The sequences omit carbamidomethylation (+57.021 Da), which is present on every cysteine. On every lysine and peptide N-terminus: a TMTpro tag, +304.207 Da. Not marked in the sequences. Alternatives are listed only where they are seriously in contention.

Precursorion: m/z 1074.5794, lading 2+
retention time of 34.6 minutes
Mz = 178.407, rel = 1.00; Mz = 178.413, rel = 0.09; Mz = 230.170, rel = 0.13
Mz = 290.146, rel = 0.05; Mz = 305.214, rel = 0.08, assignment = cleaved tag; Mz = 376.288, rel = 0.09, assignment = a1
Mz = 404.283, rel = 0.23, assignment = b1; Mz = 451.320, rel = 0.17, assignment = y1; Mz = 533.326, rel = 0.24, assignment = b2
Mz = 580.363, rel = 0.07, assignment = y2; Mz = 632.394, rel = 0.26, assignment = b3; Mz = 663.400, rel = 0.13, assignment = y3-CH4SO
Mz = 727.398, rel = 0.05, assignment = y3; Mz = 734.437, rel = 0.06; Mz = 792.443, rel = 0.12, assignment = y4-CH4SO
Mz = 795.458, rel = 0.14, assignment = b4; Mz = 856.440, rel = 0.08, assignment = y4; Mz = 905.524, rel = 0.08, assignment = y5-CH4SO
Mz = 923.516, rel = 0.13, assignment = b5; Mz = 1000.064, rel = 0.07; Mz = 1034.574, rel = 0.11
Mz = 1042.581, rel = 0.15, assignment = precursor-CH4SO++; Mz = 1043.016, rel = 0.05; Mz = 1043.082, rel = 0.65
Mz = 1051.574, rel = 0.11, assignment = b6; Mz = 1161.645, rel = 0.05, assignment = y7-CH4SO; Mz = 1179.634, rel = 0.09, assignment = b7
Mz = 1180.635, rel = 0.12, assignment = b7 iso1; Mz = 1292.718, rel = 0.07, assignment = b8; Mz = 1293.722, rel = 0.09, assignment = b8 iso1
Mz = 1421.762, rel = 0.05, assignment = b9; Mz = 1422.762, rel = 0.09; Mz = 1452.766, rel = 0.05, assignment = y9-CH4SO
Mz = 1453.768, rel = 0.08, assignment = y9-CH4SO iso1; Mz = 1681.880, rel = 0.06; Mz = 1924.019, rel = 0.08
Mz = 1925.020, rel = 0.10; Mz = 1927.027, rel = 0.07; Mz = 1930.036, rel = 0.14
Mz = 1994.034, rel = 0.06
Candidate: VEVYQQQIEM[Oxidation]EK (99%)
Chemical formula: C82[13C]14H156N18[15N]4O30S
Calculated mass: 2147.1430 Da
Matched intensity: 49%
Source protein: Microtubule-actin cross-linking factor 1, isoforms 6/7 (MACF1, O94854)
Taxon: Homo sapiens
Observed mass: 2147.144 Da
Order not shown by the fragments: none

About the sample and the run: The biological material was derived from Homo sapiens. The sample was digested using trypsin. MS instrument: Orbitrap Fusion Lumos | fragmentation: HCD.